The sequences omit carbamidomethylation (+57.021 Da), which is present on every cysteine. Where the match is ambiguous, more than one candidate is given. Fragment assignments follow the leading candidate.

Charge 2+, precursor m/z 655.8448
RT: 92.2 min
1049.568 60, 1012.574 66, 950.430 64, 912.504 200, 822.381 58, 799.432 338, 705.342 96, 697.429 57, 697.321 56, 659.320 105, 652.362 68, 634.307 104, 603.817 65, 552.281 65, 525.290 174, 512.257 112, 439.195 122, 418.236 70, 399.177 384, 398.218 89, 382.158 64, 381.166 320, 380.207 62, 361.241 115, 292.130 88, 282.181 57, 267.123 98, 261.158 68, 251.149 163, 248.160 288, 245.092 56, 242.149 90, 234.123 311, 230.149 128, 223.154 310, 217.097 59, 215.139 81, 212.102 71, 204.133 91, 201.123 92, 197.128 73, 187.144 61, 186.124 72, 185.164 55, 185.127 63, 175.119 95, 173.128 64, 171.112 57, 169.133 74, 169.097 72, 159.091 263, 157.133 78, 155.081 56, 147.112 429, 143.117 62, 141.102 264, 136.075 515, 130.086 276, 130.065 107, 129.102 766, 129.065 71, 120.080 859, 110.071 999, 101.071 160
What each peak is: 147.11 is y1+, 248.16 is y2+, 361.24 is y3+, 652.36 is y5+, 799.43 is y6+, 912.50 is y7+, 1049.57 is y8+, 525.29 is y8++, 399.18 is b3+, 512.26 is b4+, 659.32 is b5+, 822.38 is b6+, 950.43 is b7+, 129.10 is y1-H2O+, 130.09 is y1-NH3+, 230.15 is y2-H2O+, 245.09 is b2-NH3+, 381.17 is b3-H2O+, 382.16 is b3-NH3+, 234.12 is a2+, 187.14 is internal LT-CO, 197.13 is internal LT-H2O, 215.14 is internal LT, 223.15 is internal HI-CO, 242.15 is internal QL, 251.15 is internal HI, 261.16 is internal IF, 398.22 is internal FHI, 439.20 is internal FYQ, 552.28 is internal IFYQ, 101.07 is Q immonium, 110.07 is H immonium, 120.08 is F immonium, 136.08 is Y immonium
Top candidate: NFHIFYQLTK
Estimated confidence: high, 99%
Modified residues: none
Elemental formula: C64H91N15O15
Calculated monoisotopic mass: 1309.6819 Da
Precursor error: -5.2 ppm
Intensity explained: 75%
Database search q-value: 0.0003
Order not shown by the fragments: N1-F2

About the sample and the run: In terms of species, the sample is from Saccharomycopsis capsularis. Conditions of this sample: strain: CBS7262; material: cells; time: vegetative growth, 3 days; medium: YPD agar. Peptides were produced with trypsin as the protease. MS/MS on Q Exactive, fragmentation by HCD.